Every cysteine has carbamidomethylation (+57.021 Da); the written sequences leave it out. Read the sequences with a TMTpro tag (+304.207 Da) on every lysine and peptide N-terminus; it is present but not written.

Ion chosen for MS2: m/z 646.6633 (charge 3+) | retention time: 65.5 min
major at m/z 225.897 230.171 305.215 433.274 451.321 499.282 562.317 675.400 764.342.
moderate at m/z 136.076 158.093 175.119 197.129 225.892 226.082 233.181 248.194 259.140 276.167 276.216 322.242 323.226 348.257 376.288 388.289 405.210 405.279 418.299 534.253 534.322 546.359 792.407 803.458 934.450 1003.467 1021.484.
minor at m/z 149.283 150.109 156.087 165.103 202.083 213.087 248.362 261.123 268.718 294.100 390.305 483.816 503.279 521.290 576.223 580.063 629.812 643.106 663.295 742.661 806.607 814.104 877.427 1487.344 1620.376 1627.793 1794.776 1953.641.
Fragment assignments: 175.119 = y1; 276.167 = y2; 405.210 = y3; 534.253 = y4; 663.295 = y5; 764.342 = y6; 877.427 = y7; 934.450 = y8; 1021.484 = y9; 433.274 = b1; 562.317 = b2; 675.400 = b3; 803.458 = b4; 158.093 = y1-NH3; 259.140 = y2-NH3; 1003.467 = y9-H2O; 405.279 = a1; 534.322 = a2; 202.083 = internal NS; 305.215 = cleaved tag
Leading candidate: QELQNSGLTEEETR, probability 0.99
Modified residues: only the fixed ones
Formula: C73[13C]7H133N21[15N]2O32
Monoisotopic mass: 1936.9663 Da
Error: +0.9 ppm
Share of listed intensity explained: 52%
Source protein: Complement component C6 (C6, Q811M5)
Protein positions: 384-397
Residues the ladder does not order: none

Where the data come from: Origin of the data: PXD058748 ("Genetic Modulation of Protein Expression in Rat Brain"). Sample: Rattus norvegicus. Sample details: material: whole brain. Peptides were produced with trypsin as the protease. Fragmentation was carried out by HCD, with Orbitrap Fusion as the instrument.